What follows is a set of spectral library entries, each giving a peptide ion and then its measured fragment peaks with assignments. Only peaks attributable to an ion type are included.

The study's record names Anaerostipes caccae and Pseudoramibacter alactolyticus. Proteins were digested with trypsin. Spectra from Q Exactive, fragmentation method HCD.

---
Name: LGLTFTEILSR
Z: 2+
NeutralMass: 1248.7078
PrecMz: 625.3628
peakList:
  102.056: 95  # imm(E)
  112.087: 40  # imm(R-NH3)
  120.081: 337  # imm(F)
  143.118: 116  # a2
  158.092: 45  # y1-NH3
  171.113: 267  # b2
  173.128: 43  # int(LS-CO)
  175.119: 189  # y1
  187.144: 101  # int(LT-CO)
  197.129: 106  # int(LT-H2O)
  201.123: 46  # int(LS)
  215.139: 224  # int(LT)
  221.128: 187  # int(TF-CO)
  243.133: 38  # int(EI)
  245.123: 31  # y2-NH3
  249.123: 92  # int(TF)
  254.149: 136  # int(GLT-H2O)
  262.151: 147  # y2
  272.159: 79  # int(GLT)
  284.198: 152  # b3
  367.234: 80  # b4-H2O
  375.233: 141  # y3
  385.243: 103  # b4
  474.762: 53  # y8-H2O^2
  488.321: 233  # y4
  559.814: 61  # y10-H2O^2
  616.357: 59  # p-H2O^2
  617.360: 270  # y5
  718.409: 852  # y6
  847.460: 45  # y7-H2O
  865.478: 880  # y7
  948.504: 74  # y8-H2O
  966.525: 999  # y8
  1079.613: 75  # y9
  1136.635: 335  # y10
Reliability: near certain

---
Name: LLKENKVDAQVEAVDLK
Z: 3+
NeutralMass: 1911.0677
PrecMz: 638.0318
peakList:
  147.113: 787  # y1
  199.180: 999  # a2
  227.175: 239  # b2
  242.187: 286  # y2-H2O
  260.197: 867  # y2
  375.225: 300  # y3
  404.259: 209  # b7-H2O^2
  674.379: 461  # y6
  770.412: 221  # y14-H2O^2
  773.445: 434  # y7
  843.460: 688  # y15^2
  1087.560: 341  # y10
  1186.636: 329  # y11
Reliability: near certain